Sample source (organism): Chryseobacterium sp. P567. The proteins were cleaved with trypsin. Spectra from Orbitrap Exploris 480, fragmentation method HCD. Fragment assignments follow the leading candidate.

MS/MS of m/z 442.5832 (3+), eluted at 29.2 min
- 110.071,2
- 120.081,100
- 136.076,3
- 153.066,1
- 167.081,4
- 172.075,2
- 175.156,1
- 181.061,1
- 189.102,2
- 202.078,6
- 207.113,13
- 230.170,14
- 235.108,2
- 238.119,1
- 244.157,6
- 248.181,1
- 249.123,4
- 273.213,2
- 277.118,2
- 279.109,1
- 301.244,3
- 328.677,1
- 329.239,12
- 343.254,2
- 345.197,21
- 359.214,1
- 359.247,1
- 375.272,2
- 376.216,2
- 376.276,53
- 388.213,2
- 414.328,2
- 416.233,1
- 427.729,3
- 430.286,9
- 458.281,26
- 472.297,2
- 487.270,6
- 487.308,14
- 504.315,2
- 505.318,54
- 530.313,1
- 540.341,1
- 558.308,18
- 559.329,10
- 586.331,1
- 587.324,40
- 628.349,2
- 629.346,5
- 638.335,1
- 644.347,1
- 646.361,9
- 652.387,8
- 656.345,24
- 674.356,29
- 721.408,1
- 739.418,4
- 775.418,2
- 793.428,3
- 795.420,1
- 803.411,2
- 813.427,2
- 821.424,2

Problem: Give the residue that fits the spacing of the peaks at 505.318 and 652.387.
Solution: A gap of 147.069 fits phenylalanine (F), residue mass 147.068.

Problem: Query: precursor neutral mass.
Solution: Mass (neutral) 1324.728 Da, computed as (m/z − 1.00728) × 3.

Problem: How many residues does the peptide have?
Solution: Number of residues: 7.

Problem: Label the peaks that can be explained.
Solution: 376.276 -> y1, 505.318 -> y2, 652.387 -> y3, 739.418 -> y4, 345.197 -> b1, 458.281 -> b2, 587.324 -> b3, 674.356 -> b4, 821.424 -> b5, 359.247 -> y1-NH3, 487.308 -> y2-H2O, 244.157 -> y2-H2O^2+, 721.408 -> y4-H2O, 656.345 -> b4-H2O, 803.411 -> b5-H2O, 430.286 -> a2, 559.329 -> a3, 646.361 -> a4, 793.428 -> a5, 207.113 -> int(SF-CO), 235.108 -> int(SF), 249.123 -> int(FE-CO), 277.118 -> int(FE), 120.081 -> Imm-F, 230.170 -> whole tag

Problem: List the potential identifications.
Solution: (tmt)-DLESFEK(tmt)
Est. probability: 0.98
Close rivals: none

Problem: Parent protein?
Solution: DUF1343 domain-containing protein (EG352_09485, A0AAD0Z0P4, Chryseobacterium indologenes), residues 382 to 388 (not unique: other genes encoding it, 1).

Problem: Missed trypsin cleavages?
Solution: No missed cleavages.